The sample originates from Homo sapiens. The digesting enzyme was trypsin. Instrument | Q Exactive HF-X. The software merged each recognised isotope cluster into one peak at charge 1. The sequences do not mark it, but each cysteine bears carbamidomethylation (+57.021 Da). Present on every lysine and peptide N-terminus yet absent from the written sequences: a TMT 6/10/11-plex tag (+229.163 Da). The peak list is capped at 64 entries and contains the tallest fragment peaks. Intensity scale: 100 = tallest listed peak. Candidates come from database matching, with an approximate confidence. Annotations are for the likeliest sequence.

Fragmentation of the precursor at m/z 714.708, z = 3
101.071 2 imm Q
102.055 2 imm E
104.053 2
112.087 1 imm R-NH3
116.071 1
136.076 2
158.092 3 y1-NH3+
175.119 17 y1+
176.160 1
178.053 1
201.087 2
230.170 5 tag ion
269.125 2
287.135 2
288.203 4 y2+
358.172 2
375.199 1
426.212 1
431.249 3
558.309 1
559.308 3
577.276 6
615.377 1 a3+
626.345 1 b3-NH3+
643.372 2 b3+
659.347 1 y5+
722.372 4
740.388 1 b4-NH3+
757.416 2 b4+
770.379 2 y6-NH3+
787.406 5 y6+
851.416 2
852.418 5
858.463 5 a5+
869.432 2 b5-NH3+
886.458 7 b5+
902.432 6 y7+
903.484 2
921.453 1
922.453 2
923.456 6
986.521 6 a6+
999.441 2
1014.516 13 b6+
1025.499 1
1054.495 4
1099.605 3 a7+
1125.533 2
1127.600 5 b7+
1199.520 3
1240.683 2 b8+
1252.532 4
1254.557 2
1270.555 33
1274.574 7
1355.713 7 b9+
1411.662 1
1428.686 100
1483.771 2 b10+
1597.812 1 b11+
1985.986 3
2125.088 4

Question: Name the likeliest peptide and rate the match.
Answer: RQENEQLLDQNQEIR
Probability correct: 99%

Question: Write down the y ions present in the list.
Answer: y1, y2, y5, y6 and y7.